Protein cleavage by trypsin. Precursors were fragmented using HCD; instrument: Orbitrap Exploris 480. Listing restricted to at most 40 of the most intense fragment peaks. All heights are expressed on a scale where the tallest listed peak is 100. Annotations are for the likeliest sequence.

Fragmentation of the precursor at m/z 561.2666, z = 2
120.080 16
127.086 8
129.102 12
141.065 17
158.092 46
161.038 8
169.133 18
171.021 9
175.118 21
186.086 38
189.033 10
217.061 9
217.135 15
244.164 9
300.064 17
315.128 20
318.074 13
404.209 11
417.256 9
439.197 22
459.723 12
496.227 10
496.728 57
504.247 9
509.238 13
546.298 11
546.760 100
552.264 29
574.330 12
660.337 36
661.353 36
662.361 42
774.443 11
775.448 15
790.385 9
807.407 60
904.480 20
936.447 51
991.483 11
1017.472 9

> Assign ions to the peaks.
120.080 (immonium F), 158.092 (a2), 175.118 (y1), 186.086 (b2), 315.128 (b3), 404.209 (y6^2), 417.256 (y3), 459.723 (y7-H2O^2), 504.247 (y8^2), 546.298 (y4), 552.264 (prec-H2O^2), 660.337 (y5), 790.385 (y6-NH3), 807.407 (y6), 936.447 (y7)

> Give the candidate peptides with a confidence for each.
NAEFNENKR (99%)

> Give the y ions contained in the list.
y1, y3, y4, y5, y6, y7 and y8.

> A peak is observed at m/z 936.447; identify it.
The identity of the m/z 936.447 peak is y7: the last 7 residues (EFNENKR), charge 1+.